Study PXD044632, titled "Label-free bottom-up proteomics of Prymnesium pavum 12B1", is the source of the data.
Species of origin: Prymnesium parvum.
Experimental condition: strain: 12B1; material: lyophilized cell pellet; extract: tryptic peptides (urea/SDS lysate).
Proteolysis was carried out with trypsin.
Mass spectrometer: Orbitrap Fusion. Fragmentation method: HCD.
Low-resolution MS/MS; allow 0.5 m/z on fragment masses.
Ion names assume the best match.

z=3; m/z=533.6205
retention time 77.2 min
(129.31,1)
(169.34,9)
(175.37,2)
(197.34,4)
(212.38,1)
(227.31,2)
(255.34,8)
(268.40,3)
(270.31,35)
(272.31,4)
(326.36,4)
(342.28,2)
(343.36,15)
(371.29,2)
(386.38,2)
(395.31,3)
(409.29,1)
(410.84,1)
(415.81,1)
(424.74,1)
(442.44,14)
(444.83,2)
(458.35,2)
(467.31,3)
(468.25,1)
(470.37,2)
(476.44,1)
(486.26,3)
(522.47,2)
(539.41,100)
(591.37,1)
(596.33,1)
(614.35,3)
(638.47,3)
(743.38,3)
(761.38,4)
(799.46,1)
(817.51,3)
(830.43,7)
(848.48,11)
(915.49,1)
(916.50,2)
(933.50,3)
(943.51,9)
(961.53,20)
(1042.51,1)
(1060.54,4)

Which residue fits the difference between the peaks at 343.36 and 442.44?
Observed difference: 99.08. Matching residue: valine (V). Residue mass: 99.07.

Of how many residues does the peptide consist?
Length: 15 residues.

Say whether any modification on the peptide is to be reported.
None.

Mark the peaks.
m/z 175.37: y1
m/z 272.31: y2
m/z 343.36: y3
m/z 442.44: y4
m/z 539.41: y5
m/z 270.31: y5^2
m/z 638.47: y6
m/z 486.26: b5
m/z 614.35: b6
m/z 761.38: b7
m/z 848.48: b8
m/z 961.53: b9
m/z 1060.54: b10
m/z 743.38: b7-H2O
m/z 830.43: b8-H2O
m/z 943.51: b9-H2O

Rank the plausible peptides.
SGPEDKFSLVPVAPR - secure, 99%

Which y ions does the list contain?
y1, y2, y3, y4, y5 and y6.